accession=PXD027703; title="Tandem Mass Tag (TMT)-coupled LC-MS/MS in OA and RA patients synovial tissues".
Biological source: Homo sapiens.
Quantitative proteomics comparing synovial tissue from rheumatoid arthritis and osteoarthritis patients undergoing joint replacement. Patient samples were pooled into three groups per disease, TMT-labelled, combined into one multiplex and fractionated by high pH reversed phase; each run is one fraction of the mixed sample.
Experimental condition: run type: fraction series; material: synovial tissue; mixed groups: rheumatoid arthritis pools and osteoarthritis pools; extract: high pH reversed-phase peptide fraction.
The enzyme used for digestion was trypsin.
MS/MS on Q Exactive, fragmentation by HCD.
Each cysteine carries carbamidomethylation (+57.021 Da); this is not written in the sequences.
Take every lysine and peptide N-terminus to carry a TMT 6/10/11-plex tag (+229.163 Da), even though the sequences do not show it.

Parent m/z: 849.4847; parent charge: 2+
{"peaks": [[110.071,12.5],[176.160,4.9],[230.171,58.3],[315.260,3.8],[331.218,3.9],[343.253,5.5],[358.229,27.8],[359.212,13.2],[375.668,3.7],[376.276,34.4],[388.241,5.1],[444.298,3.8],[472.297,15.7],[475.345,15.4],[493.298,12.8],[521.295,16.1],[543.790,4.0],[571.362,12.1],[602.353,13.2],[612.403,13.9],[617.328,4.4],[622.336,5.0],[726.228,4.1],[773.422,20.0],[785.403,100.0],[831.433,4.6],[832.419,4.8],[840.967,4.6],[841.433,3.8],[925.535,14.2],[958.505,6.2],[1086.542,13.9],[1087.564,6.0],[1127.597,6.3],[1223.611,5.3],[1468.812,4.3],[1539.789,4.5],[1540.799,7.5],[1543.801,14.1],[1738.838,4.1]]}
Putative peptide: ELVSDANQHVK (confident, 99%)
Calculated mass: 1696.9514 Da | Error: +2.0 ppm | Backbone bonds with an ion: 8 of 10 | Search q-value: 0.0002 | Protein's organism: Homo sapiens | Measured neutral mass: 1696.955 Da
Marked peaks: 110.071 (immonium H), 230.171 (intact tag), 331.218 (a1), 359.212 (b1), 376.276 (y1), 444.298 (a2), 472.297 (b2), 475.345 (y2), 571.362 (b3), 612.403 (y3), 773.422 (b5), 840.967 (p-17^2), 925.535 (y6), 958.505 (b7), 1086.542 (b8), 1127.597 (y8), 1223.611 (b9)